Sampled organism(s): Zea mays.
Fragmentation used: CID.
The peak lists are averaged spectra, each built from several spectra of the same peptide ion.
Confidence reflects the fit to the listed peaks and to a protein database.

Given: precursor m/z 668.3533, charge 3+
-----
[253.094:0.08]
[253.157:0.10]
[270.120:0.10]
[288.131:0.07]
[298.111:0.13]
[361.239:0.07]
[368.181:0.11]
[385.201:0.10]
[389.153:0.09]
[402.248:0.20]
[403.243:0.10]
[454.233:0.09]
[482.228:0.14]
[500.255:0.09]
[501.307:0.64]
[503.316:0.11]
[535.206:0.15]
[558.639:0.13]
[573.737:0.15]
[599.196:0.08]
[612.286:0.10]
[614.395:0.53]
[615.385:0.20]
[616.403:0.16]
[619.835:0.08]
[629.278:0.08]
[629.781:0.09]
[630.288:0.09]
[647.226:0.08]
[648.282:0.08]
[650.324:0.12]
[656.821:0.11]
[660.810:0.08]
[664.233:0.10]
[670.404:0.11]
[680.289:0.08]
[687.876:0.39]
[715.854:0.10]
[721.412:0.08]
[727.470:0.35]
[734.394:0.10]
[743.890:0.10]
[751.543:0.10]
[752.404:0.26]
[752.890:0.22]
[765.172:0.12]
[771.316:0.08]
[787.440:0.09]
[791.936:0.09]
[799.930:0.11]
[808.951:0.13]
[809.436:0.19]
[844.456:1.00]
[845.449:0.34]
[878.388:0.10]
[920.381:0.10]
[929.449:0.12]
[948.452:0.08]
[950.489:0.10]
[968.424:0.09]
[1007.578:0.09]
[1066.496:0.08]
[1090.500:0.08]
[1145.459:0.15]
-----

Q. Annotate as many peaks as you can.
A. 402.25: y3 | 501.31: y4 | 614.40: y5 | 727.47: y6 | 687.88: y11^2 | 752.40: y12^2 | 808.95: y13^2 | 844.46: y14^2 | 500.26: b4 | 629.28: b5 | 920.38: b7 | 743.89: y12-17^2 | 799.93: y13-18^2 | 298.11: b2-18 | 482.23: b4-18 | 771.32: b6-18 | 1145.46: b9-18 | 573.74: b9-17^2 | 629.78: b10-18^2 | 630.29: b10-17^2 | 288.13: a2

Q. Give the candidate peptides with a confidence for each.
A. EWALEC(+57.02)MKDLLLVNLR [99%]

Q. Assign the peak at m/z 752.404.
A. m/z 752.404 is y12^2: the last 12 residues (ECMKDLLLVNLR), charge 2+.

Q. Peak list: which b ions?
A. b4, b5 and b7.

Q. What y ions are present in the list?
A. y3, y4, y5, y6, y11, y12, y13 and y14.